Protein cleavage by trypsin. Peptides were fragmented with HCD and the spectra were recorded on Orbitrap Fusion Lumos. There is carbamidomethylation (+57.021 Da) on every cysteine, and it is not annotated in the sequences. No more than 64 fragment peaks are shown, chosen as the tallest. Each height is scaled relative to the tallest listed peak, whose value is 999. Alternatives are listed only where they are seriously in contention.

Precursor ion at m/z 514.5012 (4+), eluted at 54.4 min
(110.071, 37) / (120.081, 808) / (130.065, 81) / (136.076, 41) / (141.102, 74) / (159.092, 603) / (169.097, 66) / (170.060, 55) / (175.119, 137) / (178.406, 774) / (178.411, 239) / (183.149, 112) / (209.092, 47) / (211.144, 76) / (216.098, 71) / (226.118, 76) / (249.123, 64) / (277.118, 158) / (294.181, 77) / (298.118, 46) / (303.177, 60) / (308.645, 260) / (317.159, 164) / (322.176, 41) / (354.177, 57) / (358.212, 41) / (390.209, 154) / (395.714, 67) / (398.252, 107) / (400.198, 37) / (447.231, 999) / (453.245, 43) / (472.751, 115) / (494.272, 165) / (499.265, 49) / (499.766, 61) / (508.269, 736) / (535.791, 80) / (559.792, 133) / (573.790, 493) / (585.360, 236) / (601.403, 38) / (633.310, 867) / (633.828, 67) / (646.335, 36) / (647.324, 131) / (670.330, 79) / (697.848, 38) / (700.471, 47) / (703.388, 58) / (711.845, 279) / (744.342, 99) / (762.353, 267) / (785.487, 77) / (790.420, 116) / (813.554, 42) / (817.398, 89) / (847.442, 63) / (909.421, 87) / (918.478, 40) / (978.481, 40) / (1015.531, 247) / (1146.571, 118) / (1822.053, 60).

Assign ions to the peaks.
175.119 y1 | 303.177 y2 | 390.209 y3 | 447.231 y4 | 633.310 y5 | 317.159 y5++ | 762.353 y6 | 909.421 y7 | 169.097 b2 | 226.118 b3 | 354.177 b5 | 453.245 b6 | 703.388 b8 | 790.420 b9 | 395.714 b9++ | 472.751 b11++ | 1015.531 b12 | 508.269 b12++ | 1146.571 b13 | 573.790 b13++ | 647.324 b14++ | 711.845 b15++ | 308.645 y5-NH3++ | 744.342 y6-H2O | 499.265 b12-H2O++ | 141.102 a2 | 216.098 internal SQ | 249.123 internal FE-CO | 277.118 internal FE | 110.071 immonium H | 120.081 immonium F | 159.092 immonium W | 499.766 b12-H2O++ isotope

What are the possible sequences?
PAGGAVLHSPGAMFEWGSQR [0.99]

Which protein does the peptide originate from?
Protein rogdi homolog (ROGDI, Q9GZN7), residues 219 to 238.

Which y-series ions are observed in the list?
y1, y2, y3, y4, y5, y6 and y7.